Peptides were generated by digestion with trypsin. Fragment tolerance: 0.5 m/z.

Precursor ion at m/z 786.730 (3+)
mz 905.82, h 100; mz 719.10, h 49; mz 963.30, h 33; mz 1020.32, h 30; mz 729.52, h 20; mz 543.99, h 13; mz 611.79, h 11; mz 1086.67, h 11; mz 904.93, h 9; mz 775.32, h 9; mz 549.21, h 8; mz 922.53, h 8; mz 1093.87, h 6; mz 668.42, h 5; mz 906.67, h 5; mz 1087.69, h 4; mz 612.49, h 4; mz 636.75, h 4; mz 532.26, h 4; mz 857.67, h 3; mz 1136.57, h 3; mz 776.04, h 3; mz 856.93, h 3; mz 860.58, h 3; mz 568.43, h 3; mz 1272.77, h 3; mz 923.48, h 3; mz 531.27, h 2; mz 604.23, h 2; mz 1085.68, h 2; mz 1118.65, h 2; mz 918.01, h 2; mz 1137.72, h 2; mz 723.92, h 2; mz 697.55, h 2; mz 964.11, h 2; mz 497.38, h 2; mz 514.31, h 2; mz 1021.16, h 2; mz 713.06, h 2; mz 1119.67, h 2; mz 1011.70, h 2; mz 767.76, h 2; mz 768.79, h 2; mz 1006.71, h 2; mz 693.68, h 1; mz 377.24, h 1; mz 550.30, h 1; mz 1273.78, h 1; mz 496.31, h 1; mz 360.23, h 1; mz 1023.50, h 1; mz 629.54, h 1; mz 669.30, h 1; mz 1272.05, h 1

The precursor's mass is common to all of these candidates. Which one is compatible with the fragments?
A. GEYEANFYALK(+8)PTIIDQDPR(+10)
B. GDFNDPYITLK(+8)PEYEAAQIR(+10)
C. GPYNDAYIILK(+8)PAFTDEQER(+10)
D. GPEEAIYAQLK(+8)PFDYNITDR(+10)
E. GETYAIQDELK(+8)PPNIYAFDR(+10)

GDFNDPYITLK(+8)PEYEAAQIR(+10), option B.

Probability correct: 99%
Identified fragments:
497.38	y4
531.27	b5-18
532.26	b5-17
543.99	y9^2
549.21	b5
550.30	b5 M+1
568.43	y5
611.79	y10^2
668.42	y11^2
697.55	y6
719.10	y12^2
729.52	y18^3
775.32	y13^2
856.93	y14^2
860.58	y7
905.82	y15^2
922.53	b8
923.48	b8 M+1
963.30	y16^2
1020.32	y17^2
1023.50	b9
1086.67	y9
1093.87	y18^2
1118.65	b10-18
1119.67	b10-18 M+1
1136.57	b10
1137.72	b10 M+1
1272.77	b11
1273.78	b11 M+1